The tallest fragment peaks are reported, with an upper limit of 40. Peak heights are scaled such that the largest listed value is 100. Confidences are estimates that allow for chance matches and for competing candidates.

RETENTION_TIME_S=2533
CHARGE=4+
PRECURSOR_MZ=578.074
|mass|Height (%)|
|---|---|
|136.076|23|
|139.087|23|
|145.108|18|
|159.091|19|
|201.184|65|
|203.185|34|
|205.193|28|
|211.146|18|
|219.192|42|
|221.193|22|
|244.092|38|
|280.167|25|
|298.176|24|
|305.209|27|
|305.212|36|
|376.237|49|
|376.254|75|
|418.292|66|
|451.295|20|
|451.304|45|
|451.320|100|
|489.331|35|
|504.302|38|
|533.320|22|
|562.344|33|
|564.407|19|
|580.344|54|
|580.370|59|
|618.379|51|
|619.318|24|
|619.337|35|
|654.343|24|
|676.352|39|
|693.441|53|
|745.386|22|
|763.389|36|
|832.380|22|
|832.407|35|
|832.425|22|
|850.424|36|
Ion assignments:
ion	m/z
y1+	451.320
b1+	376.254
y2+	580.370
y3+	693.441
b4+	676.352
b2+	504.302
whole tag	305.212
b6+	850.424
b5+	763.389
b3+	619.337
b6-H2O+	832.407
y2-H2O+	562.344
internal SPL-H2O	280.167
internal SPL	298.176
b5-H2O+	745.386
Sequence: [+304.2054]-AQDGSSPLSLQDLIEK[+304.2054] (99%)
Mods: an iTRAQ 8-plex tag on the N-terminus and an iTRAQ 8-plex tag on K16
Formula: C86[13C]14H169N25[15N]2O34
Intensity explained: 44%
Backbone bonds with an ion: 9 of 15
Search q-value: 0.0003
Species: Felis catus
Order not shown by the fragments: P7-L13

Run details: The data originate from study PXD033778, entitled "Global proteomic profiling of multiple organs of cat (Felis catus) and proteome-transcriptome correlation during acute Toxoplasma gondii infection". Taxon: Felis catus. Sample conditions: time: 7 days post-infection. Proteins were subjected to digestion with trypsin. MS used: TripleTOF 5600.